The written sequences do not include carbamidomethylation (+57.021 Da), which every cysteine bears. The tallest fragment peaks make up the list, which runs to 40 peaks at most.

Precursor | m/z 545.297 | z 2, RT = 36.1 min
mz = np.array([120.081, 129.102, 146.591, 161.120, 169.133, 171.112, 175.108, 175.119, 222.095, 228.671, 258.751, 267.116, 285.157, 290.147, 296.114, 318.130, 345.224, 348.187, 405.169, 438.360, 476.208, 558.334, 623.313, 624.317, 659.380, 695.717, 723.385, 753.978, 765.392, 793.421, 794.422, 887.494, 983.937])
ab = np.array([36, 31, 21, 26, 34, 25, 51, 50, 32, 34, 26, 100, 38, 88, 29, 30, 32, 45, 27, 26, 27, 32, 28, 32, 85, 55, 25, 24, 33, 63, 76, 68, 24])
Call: TTDLTVNIGR, 0.99
Mods: none
Bond coverage: 6 of 9
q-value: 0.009
Stretches of unproven order: V6-N7, I8-G9
Matched peaks:
175.108 a2
175.119 y1
285.157 NIG internal
318.130 b3
345.224 y3
558.334 y5
659.380 y6
887.494 y8

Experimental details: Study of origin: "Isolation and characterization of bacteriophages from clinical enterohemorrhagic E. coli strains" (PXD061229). Conditions of this sample: organism: Escherichia phage; strain: phi315; material: CsCl-purified phage particles; shiga toxin gene: absent. The peptides come from proteins digested with trypsin. Peptides were fragmented with HCD and the spectra were recorded on Orbitrap Fusion Lumos.